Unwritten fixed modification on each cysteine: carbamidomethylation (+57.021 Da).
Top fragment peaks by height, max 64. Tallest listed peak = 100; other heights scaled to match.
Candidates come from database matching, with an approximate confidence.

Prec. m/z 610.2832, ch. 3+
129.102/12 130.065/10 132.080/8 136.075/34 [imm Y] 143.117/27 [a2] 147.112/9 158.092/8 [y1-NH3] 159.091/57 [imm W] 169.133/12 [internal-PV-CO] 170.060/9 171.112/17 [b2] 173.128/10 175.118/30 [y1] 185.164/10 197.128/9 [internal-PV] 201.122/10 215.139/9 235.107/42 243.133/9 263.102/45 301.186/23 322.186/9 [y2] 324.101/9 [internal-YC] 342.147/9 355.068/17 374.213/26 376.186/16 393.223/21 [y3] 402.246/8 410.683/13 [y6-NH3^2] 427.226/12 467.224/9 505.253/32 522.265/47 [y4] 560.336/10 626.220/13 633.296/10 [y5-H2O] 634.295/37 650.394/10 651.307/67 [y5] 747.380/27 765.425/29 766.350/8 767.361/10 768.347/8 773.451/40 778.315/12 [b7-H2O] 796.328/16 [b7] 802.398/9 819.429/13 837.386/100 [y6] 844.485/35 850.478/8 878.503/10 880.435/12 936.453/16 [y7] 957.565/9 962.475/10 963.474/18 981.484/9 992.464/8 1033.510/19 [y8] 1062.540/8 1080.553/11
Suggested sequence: AVYCTNSPVWEEAFR
Confidence: secure, 99%
Modifications: only the fixed ones
Chemical formula: C82H117N21O25S
Monoisotopic mass: 1827.8250 Da
Error: +1.5 ppm
Likely interfering peptide: LDTHPAMITVLEMGAAR, 3+, precursor 609.32. Ions: y4 374.213, b4 467.224, y5 505.253, y6 634.295, y7 747.380, b7 766.350

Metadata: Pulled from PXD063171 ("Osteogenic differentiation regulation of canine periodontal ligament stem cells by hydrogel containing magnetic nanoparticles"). Taxonomy: Canis lupus lupus. Conditions of this sample: material: periodontal ligament stem cells. Digestion of the proteins employed trypsin. Run on Q Exactive.